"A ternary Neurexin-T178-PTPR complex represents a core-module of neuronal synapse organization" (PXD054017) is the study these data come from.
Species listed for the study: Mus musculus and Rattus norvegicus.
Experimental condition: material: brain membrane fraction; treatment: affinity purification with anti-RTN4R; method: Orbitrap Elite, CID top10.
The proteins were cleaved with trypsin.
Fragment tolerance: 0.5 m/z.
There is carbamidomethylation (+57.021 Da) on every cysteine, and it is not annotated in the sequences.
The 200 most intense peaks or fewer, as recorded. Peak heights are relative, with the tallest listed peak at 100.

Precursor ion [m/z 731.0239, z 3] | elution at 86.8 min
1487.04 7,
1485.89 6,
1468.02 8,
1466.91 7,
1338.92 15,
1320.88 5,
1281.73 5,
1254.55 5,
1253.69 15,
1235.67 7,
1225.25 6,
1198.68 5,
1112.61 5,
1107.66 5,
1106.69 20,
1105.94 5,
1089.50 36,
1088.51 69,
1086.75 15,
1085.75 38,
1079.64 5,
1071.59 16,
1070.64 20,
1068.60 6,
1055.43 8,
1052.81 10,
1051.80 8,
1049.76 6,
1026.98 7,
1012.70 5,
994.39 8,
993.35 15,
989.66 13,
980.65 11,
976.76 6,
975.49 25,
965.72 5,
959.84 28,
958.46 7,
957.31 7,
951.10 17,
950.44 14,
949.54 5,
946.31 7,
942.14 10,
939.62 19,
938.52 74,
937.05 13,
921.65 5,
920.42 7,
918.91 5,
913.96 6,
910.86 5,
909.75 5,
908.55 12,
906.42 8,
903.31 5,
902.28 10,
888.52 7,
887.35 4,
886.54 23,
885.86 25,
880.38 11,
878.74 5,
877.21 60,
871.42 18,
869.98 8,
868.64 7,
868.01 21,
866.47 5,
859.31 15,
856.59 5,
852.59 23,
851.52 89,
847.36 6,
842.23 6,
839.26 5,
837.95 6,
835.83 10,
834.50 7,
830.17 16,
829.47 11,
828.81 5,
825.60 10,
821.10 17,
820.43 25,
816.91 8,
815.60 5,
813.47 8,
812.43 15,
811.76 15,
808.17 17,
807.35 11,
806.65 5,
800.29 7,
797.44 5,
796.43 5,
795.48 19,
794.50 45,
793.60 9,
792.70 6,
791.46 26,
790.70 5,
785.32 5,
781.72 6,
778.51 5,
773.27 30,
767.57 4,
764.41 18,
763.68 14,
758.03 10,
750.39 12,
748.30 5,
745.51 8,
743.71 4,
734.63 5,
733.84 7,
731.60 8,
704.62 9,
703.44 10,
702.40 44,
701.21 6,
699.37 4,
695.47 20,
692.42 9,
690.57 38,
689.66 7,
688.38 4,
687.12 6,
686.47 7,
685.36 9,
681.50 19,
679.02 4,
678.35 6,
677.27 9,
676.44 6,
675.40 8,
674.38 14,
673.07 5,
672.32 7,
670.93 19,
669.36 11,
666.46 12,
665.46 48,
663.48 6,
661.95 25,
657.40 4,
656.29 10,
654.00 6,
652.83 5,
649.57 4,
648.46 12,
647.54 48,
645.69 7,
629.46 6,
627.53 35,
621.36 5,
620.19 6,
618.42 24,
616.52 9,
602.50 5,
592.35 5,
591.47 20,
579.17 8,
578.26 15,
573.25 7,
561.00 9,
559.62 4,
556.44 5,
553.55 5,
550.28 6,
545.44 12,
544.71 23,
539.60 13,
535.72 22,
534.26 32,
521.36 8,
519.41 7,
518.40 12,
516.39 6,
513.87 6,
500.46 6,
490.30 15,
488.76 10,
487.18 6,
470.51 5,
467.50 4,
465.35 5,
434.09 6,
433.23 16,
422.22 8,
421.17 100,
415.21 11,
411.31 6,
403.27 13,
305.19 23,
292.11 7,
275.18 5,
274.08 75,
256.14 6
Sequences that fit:
* (fo)-IYQGTEADSIFSGFLIFPSA (low, 60%)
* none of these (low, 40%)
Peak assignments:
- y3+, 274.08
- b2+, 305.19
- y4-H2O+, 403.27
- b3-H2O+, 415.21
- y4+, 421.17
- y4+ iso1, 422.22
- b3+, 433.23
- b3+ iso1, 434.09
- b4+, 490.30
- y5+, 534.26
- b11++, 627.53
- y6+, 647.54
- y6+ iso1, 648.46
- b12++, 670.93
- b13-H2O++, 690.57
- b6-H2O+, 702.40
- b6-H2O+ iso1, 703.44
- b14++ or b7-H2O+, 773.27
- b7+, 791.46
- y7+, 794.50
- y7+ iso1, 795.48
- b15++, 829.47
- y8+, 851.52
- y8+ iso1, 852.59
- b16-H2O++, 877.21
- b8+, 906.42
- y9+, 938.52
- y9+ iso1, 939.62
- b17++, 959.84
- b9-H2O+, 975.49
- b9+, 993.35
- b9+ iso1, 994.39
- y10+, 1085.75
- y10+ iso1, 1086.75
- b10+, 1106.69
- b10+ iso1, 1107.66
- y11+, 1198.68
- b11+, 1253.69
- b11+ iso1, 1254.55